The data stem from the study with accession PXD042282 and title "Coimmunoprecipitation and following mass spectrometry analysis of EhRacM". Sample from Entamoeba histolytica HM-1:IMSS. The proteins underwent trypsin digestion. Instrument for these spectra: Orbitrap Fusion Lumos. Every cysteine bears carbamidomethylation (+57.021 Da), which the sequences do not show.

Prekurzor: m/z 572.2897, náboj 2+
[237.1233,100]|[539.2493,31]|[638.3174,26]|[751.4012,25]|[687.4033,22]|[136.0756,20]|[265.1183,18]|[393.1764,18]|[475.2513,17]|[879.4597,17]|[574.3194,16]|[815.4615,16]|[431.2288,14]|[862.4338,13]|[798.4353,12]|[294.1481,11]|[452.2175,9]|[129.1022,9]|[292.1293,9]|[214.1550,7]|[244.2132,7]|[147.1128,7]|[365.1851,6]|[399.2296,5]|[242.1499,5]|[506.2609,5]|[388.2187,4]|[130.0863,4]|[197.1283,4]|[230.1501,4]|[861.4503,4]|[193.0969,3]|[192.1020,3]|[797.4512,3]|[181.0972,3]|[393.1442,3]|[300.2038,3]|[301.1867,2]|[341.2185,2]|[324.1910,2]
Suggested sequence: TYQLVSSAM[Oxidation]K
ID confidence: 0.99
Modified residues: oxidation on M9
Monoisotopic mass: 1142.5642 Da
Precursor mass error: +0.6 ppm
Backbone bonds with an ion: 8 of 9
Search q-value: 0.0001
Fragment annotation:
y1-H2O: 129.10
y1-NH3: 130.09
Imm-Y: 136.08
y1: 147.11
int(QL-CO): 214.16
y2-CH4SO: 230.15
a2: 237.12
int(QL): 242.15
b2: 265.12
int(YQ): 292.13
y2: 294.15
y3-CH4SO: 301.19
int(QLV): 341.22
y3: 365.19
y4-CH4SO: 388.22
int(SSAM[Oxidation]): 393.14
b3: 393.18
y8-H2O²⁺: 431.23
y4: 452.22
y5-CH4SO: 475.25
b4: 506.26
y5: 539.25
y6-CH4SO: 574.32
y6: 638.32
y7-CH4SO: 687.40
y7: 751.40
y8-CH4SO: 815.46
y8-H2O: 861.45
y8-NH3: 862.43
y8: 879.46